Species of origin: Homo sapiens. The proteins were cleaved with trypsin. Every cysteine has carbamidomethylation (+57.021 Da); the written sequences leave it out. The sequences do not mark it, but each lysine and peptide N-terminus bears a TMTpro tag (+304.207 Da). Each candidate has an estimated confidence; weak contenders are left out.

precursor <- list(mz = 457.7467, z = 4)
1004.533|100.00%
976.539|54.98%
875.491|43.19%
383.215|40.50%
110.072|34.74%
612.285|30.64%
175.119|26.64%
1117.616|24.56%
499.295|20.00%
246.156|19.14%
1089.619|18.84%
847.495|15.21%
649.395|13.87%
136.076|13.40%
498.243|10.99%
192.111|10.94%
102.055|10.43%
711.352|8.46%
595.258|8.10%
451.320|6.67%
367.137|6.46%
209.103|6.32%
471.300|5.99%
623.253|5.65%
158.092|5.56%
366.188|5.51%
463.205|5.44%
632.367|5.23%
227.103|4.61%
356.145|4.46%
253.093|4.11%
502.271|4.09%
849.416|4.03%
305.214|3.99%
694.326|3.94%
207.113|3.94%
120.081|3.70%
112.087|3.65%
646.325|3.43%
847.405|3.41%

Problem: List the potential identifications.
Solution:
1. RTSPEELVNDHAR	very strong

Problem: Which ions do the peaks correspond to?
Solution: immonium E (102.055), immonium H (110.072), immonium R-NH3 (112.087), y1-NH3+ (158.092), y1+ (175.119), y3++ (192.111), int(HA) (209.103), int(PE) (227.103), y2+ (246.156), int(DH) (253.093), tag ion (305.214), int(PEE) (356.145), y3-NH3+ (366.188), int(NDH) (367.137), y3+ (383.215), y4+ (498.243), y5-NH3+ (595.258), y5+ (612.285), b3-NH3+ (632.367), b3+ (649.395), y6-NH3+ (694.326), y6+ (711.352), a5+ (847.495), b5+ (875.491), a6+ (976.539), b6+ (1004.533), a7+ (1089.619), b7+ (1117.616)